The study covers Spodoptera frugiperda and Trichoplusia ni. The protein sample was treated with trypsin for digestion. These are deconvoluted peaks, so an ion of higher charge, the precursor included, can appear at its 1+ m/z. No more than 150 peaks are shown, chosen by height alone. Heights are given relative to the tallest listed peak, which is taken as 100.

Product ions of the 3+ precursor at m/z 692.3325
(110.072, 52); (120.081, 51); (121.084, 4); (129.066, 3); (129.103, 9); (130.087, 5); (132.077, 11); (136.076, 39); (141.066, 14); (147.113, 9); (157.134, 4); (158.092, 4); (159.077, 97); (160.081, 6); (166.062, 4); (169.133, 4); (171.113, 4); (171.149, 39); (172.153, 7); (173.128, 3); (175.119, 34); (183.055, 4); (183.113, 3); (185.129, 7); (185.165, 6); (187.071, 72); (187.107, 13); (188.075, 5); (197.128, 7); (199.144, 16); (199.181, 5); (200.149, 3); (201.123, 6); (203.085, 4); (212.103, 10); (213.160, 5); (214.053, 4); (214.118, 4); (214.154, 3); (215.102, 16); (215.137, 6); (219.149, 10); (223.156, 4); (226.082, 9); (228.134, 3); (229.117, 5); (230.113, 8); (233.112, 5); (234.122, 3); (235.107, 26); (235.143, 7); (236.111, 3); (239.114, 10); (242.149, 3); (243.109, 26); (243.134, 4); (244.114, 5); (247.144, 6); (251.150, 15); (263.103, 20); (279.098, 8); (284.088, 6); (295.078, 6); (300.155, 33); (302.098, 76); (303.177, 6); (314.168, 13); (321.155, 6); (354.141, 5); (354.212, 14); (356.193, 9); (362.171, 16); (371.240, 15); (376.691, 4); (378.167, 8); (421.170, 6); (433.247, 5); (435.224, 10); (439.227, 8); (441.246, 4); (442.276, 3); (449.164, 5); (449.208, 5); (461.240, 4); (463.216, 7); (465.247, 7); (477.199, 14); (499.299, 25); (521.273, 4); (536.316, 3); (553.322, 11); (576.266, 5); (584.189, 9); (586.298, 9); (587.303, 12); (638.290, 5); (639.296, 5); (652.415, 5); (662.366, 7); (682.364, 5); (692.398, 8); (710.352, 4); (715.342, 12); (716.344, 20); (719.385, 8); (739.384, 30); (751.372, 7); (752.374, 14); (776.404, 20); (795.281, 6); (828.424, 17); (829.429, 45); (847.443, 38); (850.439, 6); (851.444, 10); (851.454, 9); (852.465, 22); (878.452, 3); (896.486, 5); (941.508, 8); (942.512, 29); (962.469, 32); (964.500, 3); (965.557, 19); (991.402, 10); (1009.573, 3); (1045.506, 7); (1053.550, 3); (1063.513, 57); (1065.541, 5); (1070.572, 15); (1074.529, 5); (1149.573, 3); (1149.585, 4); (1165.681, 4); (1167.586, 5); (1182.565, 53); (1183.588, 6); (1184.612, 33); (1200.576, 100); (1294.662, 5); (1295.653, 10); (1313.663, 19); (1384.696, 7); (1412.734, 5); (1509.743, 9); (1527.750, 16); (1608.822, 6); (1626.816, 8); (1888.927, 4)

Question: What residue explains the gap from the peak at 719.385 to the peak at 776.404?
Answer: The spacing comes out at 57.019. That corresponds to glycine (G), residue mass 57.021.

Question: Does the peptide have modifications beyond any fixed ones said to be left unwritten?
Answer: No, none to report.

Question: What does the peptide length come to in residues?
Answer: 20 residues long.

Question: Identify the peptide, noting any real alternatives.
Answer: DADFVDVIHTDAGGYGAPVR
Conf.: 0.99

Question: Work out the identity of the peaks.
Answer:
ion	m/z
y1 +R	175.119
y3 +PV	371.240
y4 +A	442.276
y5 +G	499.299
y6 +Y	662.366
y7 +G	719.385
y8 +G	776.404
y9 +A	847.443
y10 +D	962.469
y11 +T	1063.513
y12 +H	1200.576
y13 +I	1313.663
y14 +V	1412.734
y15 +D	1527.750
y16 +V	1626.816
y18 +DF	1888.927
b2 +DA	187.071
b3 +D	302.098
b4 +F	449.164
y1-NH3	158.092
y3-NH3	354.212
y11-H2O	1045.506
y12-H2O	1182.565
y13-H2O	1295.653
y15-H2O	1509.743
y16-H2O	1608.822
y17-H2O 2+	878.452
b3-H2O	284.088
a2	159.077
a4	421.170
internal-AG	129.066
internal-PV-CO	169.133
internal-VI-CO	185.165
internal-VD-CO	187.107
internal-PV	197.128
internal-VI	213.160
internal-VD	215.102
internal-FV-CO	219.149
internal-IH-CO	223.156
internal-DF-CO	235.107
internal-HT	239.114
internal-FV	247.144
internal-IH	251.150
internal-DF	263.103
internal-VDV	314.168
internal-HTD	354.141
internal-DFV	362.171
internal-FVDV	461.240
internal-DVIH	465.247
internal-DFVD	477.199
Imm-H	110.072
Imm-F	120.081
Imm-Y	136.076
Imm-F iso1	121.084
a2 iso1	160.081
b2 iso1	188.075
internal-DF-CO iso1	236.111

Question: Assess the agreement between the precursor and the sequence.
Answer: Theoretical m/z = 692.3325, thus error = 0.0 ppm.

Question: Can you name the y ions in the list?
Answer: y1, y3, y4, y5, y6, y7, y8, y9, y10, y11, y12, y13, y14, y15, y16 and y18.